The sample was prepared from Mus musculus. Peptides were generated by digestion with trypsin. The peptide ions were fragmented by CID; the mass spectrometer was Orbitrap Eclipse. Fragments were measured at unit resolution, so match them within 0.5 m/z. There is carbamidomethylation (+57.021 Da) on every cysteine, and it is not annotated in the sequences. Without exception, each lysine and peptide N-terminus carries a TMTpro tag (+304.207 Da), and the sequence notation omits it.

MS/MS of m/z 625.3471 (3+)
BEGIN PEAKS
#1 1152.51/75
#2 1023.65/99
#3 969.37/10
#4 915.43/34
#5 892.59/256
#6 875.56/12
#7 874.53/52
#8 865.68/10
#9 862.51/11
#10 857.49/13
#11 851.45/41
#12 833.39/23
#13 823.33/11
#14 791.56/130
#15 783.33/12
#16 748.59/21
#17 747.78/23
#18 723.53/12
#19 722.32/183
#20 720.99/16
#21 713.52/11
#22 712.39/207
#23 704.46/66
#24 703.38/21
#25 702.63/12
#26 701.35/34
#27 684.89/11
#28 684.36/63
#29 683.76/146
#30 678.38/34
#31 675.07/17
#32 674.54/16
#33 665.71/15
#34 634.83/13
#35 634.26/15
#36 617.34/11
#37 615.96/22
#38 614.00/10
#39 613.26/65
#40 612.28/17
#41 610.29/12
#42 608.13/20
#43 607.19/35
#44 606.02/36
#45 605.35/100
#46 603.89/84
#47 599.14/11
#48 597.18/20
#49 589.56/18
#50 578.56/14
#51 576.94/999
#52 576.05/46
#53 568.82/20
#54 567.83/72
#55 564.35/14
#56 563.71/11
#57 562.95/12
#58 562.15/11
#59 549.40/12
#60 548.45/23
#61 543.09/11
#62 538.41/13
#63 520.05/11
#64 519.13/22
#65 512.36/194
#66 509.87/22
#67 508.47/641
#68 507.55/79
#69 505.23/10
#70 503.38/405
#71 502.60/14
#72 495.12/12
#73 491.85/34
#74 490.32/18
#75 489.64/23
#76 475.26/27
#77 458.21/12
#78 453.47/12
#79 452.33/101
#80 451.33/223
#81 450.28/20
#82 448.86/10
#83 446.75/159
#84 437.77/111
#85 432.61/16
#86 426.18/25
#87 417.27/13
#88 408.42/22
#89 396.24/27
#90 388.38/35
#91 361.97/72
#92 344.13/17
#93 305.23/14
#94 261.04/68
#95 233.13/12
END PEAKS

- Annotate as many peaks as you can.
  451.33: y1
508.47: y2
722.32: y4
361.97: y4++
851.45: y5
491.85: y6++
678.38: b3
791.56: b4
892.59: b5
446.75: b5++
1023.65: b6
512.36: b6++
1152.51: b7
576.94: b7++
683.76: b9++
605.35: y3-H2O
704.46: y4-H2O
874.53: b5-H2O
437.77: b5-H2O++
503.38: b6-H2O++
567.83: b7-H2O++
875.56: b5-H2O 13C

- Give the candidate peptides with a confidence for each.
  FPELTMEVDGK
Reliability: very high
Other possibilities: none close

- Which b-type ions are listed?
  b3, b4, b5, b6, b7 and b9.

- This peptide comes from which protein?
  V-type proton ATPase catalytic subunit A (Atp6v1a, P50516), residues 291 to 301.